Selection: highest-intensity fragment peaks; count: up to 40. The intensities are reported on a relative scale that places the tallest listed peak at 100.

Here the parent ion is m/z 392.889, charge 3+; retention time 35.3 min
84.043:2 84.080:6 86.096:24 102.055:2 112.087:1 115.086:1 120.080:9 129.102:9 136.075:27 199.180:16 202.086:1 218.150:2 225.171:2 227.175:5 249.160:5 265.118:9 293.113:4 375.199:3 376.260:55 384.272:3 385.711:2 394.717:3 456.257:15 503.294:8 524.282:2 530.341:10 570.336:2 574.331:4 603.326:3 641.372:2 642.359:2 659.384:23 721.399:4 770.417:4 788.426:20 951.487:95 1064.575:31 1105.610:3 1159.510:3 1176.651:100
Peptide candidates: {"RLADFAKERA": "90%"}
Mods: none | Monoisotopic mass: 1175.6411 Da | Matched intensity: 35% | Bonds covered: 4 of 9 | Source protein: Adenylosuccinate lyase (ADSL, P30566) | Residues: 141-150 | Protein's organism: Homo sapiens
Annotated peaks: 375.199 y3; 503.294 y4; 574.331 y5; 721.399 y6; 456.257 b4; 603.326 b5; 1176.651 p; 84.043 Imm-E-H2O; 84.080 Imm-K-NH3; 86.096 Imm-L/I; 102.055 Imm-E; 112.087 Imm-R-NH3; 120.080 Imm-F

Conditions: The sample was prepared from Homo sapiens. No protease was added before measurement. Recorded on Orbitrap Fusion.